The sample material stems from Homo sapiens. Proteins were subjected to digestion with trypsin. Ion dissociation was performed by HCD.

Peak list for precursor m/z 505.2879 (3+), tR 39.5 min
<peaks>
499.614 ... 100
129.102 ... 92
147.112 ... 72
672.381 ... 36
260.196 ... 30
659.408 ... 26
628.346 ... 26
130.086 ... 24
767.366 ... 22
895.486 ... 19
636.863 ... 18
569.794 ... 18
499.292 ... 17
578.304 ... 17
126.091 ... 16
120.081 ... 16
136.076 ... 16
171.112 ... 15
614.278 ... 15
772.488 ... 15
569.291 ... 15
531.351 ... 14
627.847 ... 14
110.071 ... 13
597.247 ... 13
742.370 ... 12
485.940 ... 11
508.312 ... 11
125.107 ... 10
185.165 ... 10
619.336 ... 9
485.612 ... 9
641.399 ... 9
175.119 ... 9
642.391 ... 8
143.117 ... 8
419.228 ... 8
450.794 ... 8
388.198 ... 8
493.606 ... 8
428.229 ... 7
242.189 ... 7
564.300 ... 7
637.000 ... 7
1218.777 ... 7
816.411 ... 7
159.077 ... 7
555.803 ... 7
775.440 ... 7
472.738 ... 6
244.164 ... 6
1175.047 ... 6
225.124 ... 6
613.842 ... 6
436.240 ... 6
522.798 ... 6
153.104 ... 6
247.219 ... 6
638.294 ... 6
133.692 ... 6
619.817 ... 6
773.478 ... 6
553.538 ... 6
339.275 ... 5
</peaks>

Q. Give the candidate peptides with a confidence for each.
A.
1) (ac)-KAQEDKLQTAVLK: 0.99

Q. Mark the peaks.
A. prec-NH3³⁺ at 499.614 | y1-H2O at 129.102 | y1 at 147.112 | y12²⁺ at 672.381 | y2 at 260.196 | y6 at 659.408 | y11-NH3²⁺ at 628.346 | y1-NH3 at 130.086 | y11²⁺ at 636.863 | b10-NH3²⁺ at 569.794 | prec-H2O³⁺ at 499.292 | b10²⁺ at 578.304 | b1 at 171.112 | b5 at 614.278 | y7 at 772.488 | b10-H2O²⁺ at 569.291 | y5 at 531.351 | b11²⁺ at 627.847 | b5-NH3 at 597.247 | b6 at 742.370 | y9²⁺ at 508.312 | b11-NH3²⁺ at 619.336 | y6-H2O at 641.399 | y6-NH3 at 642.391 | a1 at 143.117 | b7-H2O²⁺ at 419.228 | y8²⁺ at 450.794 | b7²⁺ at 428.229 | b2-NH3 at 225.124

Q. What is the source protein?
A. Caldesmon (CALD1, Q05682), residues 422 to 434.

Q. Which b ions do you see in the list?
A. b1, b5, b6, b7, b10 and b11.

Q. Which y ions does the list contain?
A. y1, y2, y5, y6, y7, y8, y9, y11 and y12.